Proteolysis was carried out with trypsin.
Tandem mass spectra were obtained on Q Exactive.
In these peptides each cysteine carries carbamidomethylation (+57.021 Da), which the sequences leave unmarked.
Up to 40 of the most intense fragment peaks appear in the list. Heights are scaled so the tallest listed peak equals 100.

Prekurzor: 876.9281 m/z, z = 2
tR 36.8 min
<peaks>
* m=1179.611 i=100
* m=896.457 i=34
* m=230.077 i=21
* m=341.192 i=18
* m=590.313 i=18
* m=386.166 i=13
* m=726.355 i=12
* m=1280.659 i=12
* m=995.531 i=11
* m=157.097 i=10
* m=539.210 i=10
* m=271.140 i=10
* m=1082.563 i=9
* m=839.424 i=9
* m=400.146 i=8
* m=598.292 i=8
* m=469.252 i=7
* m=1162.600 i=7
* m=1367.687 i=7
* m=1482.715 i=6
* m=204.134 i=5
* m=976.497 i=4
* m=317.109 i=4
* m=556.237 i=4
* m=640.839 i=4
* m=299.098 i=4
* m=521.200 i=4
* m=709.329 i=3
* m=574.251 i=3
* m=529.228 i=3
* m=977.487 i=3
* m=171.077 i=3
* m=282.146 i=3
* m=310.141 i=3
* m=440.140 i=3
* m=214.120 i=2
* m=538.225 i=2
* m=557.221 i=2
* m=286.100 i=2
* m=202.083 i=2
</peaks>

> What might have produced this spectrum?
GVNDSTPSVGIQEQHGK - near certain

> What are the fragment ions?
m/z 157.097: b2
m/z 202.083: internal ND-CO
m/z 204.134: y2
m/z 214.120: internal VN
m/z 230.077: internal ND
m/z 271.140: b3
m/z 299.098: internal NDS-H2O
m/z 317.109: internal NDS
m/z 341.192: y3
m/z 386.166: b4
m/z 469.252: y4
m/z 556.237: b6-H2O
m/z 557.221: b6-NH3
m/z 574.251: b6
m/z 590.313: y11++
m/z 598.292: y5
m/z 640.839: y12++
m/z 709.329: y6-NH3
m/z 726.355: y6
m/z 839.424: y7
m/z 896.457: y8
m/z 995.531: y9
m/z 1082.563: y10
m/z 1162.600: y11-NH3
m/z 1179.611: y11
m/z 1280.659: y12
m/z 1367.687: y13
m/z 1482.715: y14